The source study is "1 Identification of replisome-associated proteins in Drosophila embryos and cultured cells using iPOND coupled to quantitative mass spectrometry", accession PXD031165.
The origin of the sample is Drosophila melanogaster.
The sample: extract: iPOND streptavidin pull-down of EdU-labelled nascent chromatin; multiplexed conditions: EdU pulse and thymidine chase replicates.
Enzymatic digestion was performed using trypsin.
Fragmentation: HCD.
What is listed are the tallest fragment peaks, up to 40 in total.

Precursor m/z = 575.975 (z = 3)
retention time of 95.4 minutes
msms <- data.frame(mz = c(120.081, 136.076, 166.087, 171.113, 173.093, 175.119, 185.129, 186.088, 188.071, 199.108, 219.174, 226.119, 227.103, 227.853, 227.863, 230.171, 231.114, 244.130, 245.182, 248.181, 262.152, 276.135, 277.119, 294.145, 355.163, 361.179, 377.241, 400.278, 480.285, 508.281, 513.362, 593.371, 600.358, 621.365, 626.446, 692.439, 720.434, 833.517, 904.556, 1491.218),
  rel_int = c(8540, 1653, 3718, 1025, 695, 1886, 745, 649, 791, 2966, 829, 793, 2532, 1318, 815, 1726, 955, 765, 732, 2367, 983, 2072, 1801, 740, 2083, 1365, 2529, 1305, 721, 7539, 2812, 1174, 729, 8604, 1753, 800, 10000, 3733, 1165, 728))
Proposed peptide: [+229.1629]-FMLVLASNTPEQF
Probability: 0.99
Calculated mass: 1724.9010 Da; Bonds covered: 8 of 12; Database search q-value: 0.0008; Specificity: one end was not made by the enzyme; Order taken from the database: S7-E11
Interpreted peaks: 120.081 (imm. F), 166.087 (y1+), 171.113 (TP-CO internal), 185.129 (LA internal), 199.108 (TP internal), 227.103 (PE internal), 230.171 (cleaved tag), 276.135 (y2-H2O+), 277.119 (y2-NH3+), 294.145 (y2+), 355.163 (PEQ internal), 377.241 (b1+), 480.285 (a2+), 508.281 (b2+), 593.371 (a3+), 621.365 (b3+), 692.439 (a4+), 720.434 (b4+), 833.517 (b5+), 904.556 (b6+)